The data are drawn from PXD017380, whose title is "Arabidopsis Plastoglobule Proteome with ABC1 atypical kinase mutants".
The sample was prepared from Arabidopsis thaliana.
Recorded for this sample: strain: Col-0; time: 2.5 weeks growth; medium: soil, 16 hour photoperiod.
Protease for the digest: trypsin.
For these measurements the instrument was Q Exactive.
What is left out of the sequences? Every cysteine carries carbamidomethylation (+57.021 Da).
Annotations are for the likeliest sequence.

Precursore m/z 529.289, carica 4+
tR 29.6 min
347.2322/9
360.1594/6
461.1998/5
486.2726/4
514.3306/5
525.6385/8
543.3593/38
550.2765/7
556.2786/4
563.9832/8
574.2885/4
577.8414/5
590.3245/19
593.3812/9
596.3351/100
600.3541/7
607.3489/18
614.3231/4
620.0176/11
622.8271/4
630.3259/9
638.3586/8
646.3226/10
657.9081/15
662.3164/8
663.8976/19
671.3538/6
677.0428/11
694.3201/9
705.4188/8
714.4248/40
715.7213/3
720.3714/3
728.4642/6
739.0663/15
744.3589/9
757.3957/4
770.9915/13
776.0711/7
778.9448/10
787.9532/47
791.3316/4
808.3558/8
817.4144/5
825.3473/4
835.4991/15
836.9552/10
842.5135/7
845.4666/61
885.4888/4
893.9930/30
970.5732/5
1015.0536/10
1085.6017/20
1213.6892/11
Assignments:
y3	347.2322
internal PDF	360.1594
y14(3+)	525.6385
y5	543.3593
y15(3+)	563.9832
internal PDFTL	574.2885
y16(3+)	596.3351
y11(2+)	607.3489
y17(3+)	620.0176
y12(2+)	663.8976
y13-18(2+)	705.4188
y13(2+)	714.4248
y7	728.4642
y14-18(2+)	778.9448
y14(2+)	787.9532
y15-17(2+)	836.9552
y8	842.5135
y15(2+)	845.4666
y16-17(2+)	885.4888
y16(2+)	893.9930
y9	970.5732
y10	1085.6017
y11	1213.6892
Proposed peptide: GQAAPDFTLKDQNGKPVSLK (near certain)
Modifications: none | Chemical formula: C93H152N26O30 | Monoisotopic mass: 2113.1168 Da | Intensity explained: 65% | Cleavages seen: 13 of 19 | Neutral mass: 2113.127 Da | Order taken from the database: G1-A3, G14-K15, P16-V17, S18-K20